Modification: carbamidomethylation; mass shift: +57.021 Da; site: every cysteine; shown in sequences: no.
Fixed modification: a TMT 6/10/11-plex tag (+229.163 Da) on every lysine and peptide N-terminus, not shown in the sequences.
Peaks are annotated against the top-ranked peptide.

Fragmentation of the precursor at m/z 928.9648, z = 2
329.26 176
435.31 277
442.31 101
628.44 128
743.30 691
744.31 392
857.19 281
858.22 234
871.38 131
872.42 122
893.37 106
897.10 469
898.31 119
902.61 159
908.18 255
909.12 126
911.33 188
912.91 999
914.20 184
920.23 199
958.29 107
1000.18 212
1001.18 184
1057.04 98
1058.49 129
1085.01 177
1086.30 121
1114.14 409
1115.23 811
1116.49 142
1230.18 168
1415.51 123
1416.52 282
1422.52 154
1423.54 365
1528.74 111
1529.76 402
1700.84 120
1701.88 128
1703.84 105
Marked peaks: 329.26 -> b1+; 435.31 -> y3+; 442.31 -> b2+; 628.44 -> b4+; 743.30 -> b5+; 744.31 -> b5+ M+1; 857.19 -> y7+; 871.38 -> b7+; 1000.18 -> b8+; 1114.14 -> y10+; 1415.51 -> y13+; 1422.52 -> b12+; 1528.74 -> y14+
ID: VIGEDGAEGYSDLFR (99%)
Mods: only the fixed ones | Theoretical neutral mass: 1855.9155 Da | Precursor mass error: -0.2 ppm | Matched intensity: 33% | Cleavages seen: 7 of 14 | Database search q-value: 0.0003 | Protein match: Kinesin-like protein KIF21B (KIF21B, O75037) | Taxon: Homo sapiens

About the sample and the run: The sample was taken from Homo sapiens. Recorded for this sample: run type: fraction series; material: hiPSC-derived pancreatic endocrine cells and adult pancreatic islets (mixed in TMT pool); extract: basic pH reversed-phase peptide fraction. Proteins were digested with trypsin. MS instrument: Orbitrap Fusion | fragmentation: CID. Fragment masses are of low resolution, good to about 0.5 m/z.